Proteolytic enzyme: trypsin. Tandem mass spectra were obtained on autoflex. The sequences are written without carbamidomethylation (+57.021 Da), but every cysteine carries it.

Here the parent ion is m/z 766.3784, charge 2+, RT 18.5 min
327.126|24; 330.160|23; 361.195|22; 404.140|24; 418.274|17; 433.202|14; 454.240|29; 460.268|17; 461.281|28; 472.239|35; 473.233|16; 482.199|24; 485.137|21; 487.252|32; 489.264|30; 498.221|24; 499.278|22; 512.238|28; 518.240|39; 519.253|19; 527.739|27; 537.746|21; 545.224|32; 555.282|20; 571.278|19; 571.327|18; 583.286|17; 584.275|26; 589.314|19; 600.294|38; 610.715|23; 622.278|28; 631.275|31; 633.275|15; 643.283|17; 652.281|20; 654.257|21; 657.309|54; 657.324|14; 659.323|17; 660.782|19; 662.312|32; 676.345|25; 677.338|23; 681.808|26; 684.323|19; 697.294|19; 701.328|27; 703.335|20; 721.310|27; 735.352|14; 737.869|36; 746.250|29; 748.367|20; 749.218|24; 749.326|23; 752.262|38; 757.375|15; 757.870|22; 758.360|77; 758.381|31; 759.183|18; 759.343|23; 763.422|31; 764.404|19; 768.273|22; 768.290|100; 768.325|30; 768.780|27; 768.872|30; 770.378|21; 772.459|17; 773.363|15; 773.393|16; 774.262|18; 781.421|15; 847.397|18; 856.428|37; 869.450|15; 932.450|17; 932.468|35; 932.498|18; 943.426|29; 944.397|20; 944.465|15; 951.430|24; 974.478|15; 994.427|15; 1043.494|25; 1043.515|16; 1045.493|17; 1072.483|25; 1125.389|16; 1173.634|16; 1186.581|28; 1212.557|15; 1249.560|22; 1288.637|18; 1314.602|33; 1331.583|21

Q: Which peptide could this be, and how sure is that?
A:
1) KDDLQGAQSEIEAK (near certain)

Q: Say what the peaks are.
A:
600.29,b5
856.43,b8
472.24,b4
932.47,y9
1314.60,b12
527.74,b10-H2O^2
584.28,b11-H2O^2
676.35,y6
1043.49,y10-NH3
1072.48,b10
330.16,y3-NH3
757.87,precursor-NH3^2
684.32,b13-H2O^2
589.31,y5
1288.64,y12
659.32,y6-NH3
460.27,y4
1173.63,y11
757.38,precursor-H2O^2
657.32,b6